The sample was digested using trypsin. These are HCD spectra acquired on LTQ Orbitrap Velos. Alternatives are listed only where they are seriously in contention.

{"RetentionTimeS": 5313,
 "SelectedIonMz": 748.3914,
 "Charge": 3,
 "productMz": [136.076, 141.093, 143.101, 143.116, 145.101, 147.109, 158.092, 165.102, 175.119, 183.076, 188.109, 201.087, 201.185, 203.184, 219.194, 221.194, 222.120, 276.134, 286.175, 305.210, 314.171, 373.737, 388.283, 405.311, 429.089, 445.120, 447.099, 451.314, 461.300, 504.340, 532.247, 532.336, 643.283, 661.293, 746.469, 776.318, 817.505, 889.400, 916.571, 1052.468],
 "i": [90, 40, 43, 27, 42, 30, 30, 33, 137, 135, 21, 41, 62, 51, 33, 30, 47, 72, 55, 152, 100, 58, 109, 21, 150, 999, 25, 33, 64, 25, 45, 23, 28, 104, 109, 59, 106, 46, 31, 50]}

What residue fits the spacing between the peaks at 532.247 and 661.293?
Gap: 129.046 | Match: glutamate (E) | Residue mass: 129.043

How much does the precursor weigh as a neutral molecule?
2242.152 Da [(m/z − 1.00728) × 3].

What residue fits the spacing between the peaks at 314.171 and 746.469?
That is a gap of 432.298, so it matches lysine (K) with an iTRAQ 8-plex tag (residue mass 432.300).

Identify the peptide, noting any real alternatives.
(+42.01)-SALK(+304.21)AVFQYIDENQDR
Match probability: 99%

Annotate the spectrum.
136.08: Imm-Y, 158.09: y1-NH3+, 175.12: y1+, 183.08: b2-H2O+, 201.09: b2+, 286.18: a3+, 305.21: whole tag, 314.17: b3+, 373.74: b4++, 532.25: y4+, 532.34: b7++, 643.28: y5-H2O+, 661.29: y5+, 746.47: b4+, 776.32: y6+, 817.51: b5+, 889.40: y7+, 916.57: b6+, 1052.47: y8+